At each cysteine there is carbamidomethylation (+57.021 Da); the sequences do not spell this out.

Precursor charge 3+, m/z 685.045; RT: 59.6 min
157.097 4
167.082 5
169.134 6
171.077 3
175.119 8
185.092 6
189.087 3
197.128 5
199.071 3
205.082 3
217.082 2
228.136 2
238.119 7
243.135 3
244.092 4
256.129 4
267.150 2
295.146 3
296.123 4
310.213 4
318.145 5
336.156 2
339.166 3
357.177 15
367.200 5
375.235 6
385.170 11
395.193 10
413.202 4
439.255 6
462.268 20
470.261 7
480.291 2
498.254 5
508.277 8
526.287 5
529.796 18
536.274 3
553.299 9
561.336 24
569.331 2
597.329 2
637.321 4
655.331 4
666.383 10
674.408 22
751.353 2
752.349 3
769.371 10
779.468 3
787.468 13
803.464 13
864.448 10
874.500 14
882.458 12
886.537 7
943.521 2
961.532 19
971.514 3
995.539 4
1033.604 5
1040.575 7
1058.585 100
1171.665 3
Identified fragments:
175.119  y1
375.235  y3
462.268  y4
561.336  y5
803.464  y7
874.500  y8
961.532  y9
1058.585  y10
529.796  y10^2
1171.665  y11
217.082  b2
413.202  b4
526.287  b5
655.331  b6
769.371  b7
882.458  b8
995.539  b9
943.521  y9-H2O
1040.575  y10-H2O
199.071  b2-H2O
296.123  b3-H2O
395.193  b4-H2O
508.277  b5-H2O
637.321  b6-H2O
752.349  b7-NH3
864.448  b8-H2O
189.087  a2
157.097  SP-CO internal
167.082  SP-H2O internal
169.134  PV-CO internal
185.092  SP internal
197.128  PV internal
228.136  NL internal
238.119  PSA-H2O internal
243.135  IE internal
244.092  EN internal
256.129  PSA internal
310.213  PVI internal
339.166  IEN-H2O internal
357.177  IEN internal
385.170  PSAE internal
439.255  PVIE internal
470.261  IENL internal
498.254  PSAEL internal
553.299  PVIEN internal
597.329  PSAELV internal
666.383  PVIENL internal
Interpretation: ESPVIENLLPSAELVSSLR
Confidence: 0.99
Other contenders: none
Modified residues: none | Elemental formula: C90H153N23O31 | Calculated mass: 2052.1103 Da | Intensity explained: 84% | Bond coverage: 14 of 18 | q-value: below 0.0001 | Protein's organism: Frankia alni | Observed mass: 2052.113 Da | Order not shown by the fragments: E1-S2, P3-V4, E13-L14, S17-L18

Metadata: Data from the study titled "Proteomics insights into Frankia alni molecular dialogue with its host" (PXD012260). The analysed material came from Frankia alni ACN14a. The proteins had been digested by trypsin. Data were collected on Q Exactive.